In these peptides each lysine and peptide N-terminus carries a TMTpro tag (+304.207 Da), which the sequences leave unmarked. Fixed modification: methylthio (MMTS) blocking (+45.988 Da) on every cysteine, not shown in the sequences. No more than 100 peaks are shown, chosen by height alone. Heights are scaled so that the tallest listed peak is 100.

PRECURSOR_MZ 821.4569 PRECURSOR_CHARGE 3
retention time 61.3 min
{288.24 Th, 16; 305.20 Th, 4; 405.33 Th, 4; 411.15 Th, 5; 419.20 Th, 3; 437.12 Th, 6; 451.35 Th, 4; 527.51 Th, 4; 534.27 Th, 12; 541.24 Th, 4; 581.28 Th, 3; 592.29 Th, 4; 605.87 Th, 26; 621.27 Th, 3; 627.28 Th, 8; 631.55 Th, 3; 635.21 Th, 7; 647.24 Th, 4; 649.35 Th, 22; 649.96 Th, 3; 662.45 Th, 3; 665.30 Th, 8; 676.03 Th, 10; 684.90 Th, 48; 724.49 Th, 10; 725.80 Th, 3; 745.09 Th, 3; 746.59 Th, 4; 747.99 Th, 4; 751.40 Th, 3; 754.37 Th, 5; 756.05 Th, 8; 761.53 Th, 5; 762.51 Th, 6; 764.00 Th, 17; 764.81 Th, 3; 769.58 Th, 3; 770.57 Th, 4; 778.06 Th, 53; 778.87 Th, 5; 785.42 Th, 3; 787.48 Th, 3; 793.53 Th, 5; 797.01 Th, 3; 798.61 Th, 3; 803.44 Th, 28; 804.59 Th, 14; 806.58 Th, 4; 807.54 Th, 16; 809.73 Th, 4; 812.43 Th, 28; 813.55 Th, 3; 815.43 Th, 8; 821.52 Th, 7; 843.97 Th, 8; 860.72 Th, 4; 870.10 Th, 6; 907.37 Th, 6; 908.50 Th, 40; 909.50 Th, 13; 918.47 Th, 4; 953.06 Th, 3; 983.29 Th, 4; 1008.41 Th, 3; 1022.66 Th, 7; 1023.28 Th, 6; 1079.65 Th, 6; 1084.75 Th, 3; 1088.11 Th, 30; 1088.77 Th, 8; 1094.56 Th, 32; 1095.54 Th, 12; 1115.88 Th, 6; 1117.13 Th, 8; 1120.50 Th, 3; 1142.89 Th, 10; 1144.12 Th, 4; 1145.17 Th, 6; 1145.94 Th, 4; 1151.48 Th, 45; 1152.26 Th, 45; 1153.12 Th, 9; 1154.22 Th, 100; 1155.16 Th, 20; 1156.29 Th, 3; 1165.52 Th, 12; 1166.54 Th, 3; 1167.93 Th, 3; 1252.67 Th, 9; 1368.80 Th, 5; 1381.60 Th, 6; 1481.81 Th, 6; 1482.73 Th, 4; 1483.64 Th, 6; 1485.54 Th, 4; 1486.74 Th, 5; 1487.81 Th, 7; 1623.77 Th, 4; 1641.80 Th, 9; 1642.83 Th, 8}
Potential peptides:
- NTEKESAWSPPPIEIR (prob. 99%)
Calculated mass: 2461.3462 Da
Mass error: +1.1 ppm
Matched intensity: 45%
Backbone bonds with an ion: 10 of 15
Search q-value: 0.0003
Protein match: Protein ELYS (AHCTF1, Q8WYP5)
Species: Homo sapiens
Order not shown by the fragments: T2-E3, K4-E5, P12-E14, I15-R16
Fragment annotation: y2 (288.24) | b1 (419.20) | b5^2 (605.87) | a3 (621.27) | y5 or y11^2 (627.28) | b3 (649.35) | b7-H2O^2 or y15-H2O^3 (676.03) | b7^2 (684.90) | y6 (724.49) | b8^2 (778.06) | y7-H2O (803.44) | y7-H2O iso1 (804.59) | b9-H2O^2 (812.43) | prec-H2O^3 (815.43) | b10^2 (870.10) | y8 (908.50) | y8 iso1 (909.50) | b11^2 (918.47) | y15^2 (1022.66) | b14^2 (1088.11) | y9 (1094.56) | y9 iso1 (1095.54) | y10 (1165.52) | y10 iso1 (1166.54) | y11 (1252.67) | b7 (1368.80) | b9 (1641.80) | b9 iso1 (1642.83)

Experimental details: Species: Homo sapiens. Sample details: strain: neuroblastoma cell line expressing inducible ALK-BirA*; material: cells; extract: streptavidin pull-down of biotinylated proteins. Peptides were generated by digestion with trypsin. Data were collected with CID fragmentation on Orbitrap Fusion Lumos. Fragment tolerance: 0.5 m/z.